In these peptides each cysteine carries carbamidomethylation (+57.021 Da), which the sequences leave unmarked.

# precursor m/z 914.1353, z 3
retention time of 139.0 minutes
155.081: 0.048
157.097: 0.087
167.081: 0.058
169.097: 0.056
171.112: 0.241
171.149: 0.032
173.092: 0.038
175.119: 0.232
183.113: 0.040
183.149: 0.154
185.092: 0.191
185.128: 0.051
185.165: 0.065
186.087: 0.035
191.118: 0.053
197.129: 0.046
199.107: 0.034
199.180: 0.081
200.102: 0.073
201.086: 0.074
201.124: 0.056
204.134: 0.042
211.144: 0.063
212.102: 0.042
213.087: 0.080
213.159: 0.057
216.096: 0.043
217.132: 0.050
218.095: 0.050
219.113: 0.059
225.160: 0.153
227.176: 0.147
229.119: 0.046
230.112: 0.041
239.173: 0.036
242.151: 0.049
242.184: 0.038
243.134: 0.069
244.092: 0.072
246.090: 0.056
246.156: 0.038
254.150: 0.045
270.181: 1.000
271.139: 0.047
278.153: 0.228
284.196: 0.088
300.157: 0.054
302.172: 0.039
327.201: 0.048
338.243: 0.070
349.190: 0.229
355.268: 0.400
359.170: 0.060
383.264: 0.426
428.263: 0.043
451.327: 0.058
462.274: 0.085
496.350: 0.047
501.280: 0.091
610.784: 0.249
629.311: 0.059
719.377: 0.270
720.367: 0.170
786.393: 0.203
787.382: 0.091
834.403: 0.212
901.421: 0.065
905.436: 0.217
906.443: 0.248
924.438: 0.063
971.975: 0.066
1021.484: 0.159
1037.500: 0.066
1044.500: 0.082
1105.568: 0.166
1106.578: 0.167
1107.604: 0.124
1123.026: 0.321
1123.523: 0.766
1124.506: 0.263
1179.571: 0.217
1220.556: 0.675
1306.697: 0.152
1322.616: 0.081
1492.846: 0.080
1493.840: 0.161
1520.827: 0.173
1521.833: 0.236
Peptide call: IGVILGFTGPIESLTPSMADGAELAMK + a sodium ion in place of a proton (+21.982 Da) (site open) (highly likely)
Fragment ions: GP internal at 155.081, GV internal at 157.097, PS-H2O internal at 167.081, b2 at 171.112, AE-CO internal at 173.092, SL-H2O internal at 183.113, PI-CO internal at 183.149, PS internal at 185.092, LA internal at 185.128, VI-CO internal at 185.165, TP internal at 199.107, IL-CO internal at 199.180, AE internal at 201.086, SL internal at 201.124, PI internal at 211.144, VI internal at 213.159, IL internal at 227.176, a3 at 242.184, EL internal at 243.134, ADG internal at 244.092, b3 at 270.181, y2 at 278.153, ILG internal at 284.196, SLT internal at 302.172, y3 at 349.190, a4 at 355.268, b4 at 383.264, y4 at 462.274, b5 at 496.350, y12 2+ at 610.784, y7 at 719.377, y8 at 834.403, y9 at 905.436, y9 isotope at 906.443, y22 2+ at 1123.026, y22 2+ isotope at 1123.523, y23 2+ at 1179.571, y12 at 1220.556, b13 at 1306.697, b15 at 1520.827, b15 isotope at 1521.833

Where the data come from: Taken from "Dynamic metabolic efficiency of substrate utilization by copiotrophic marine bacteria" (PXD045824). Organisms in this study: Alteromonas macleodii and Ruegeria pomeroyi DSS-3. Conditions of this sample: strain: DSS-3; material: cells; medium: acetate. Digest: trypsin. Instrument of acquisition: Orbitrap Fusion.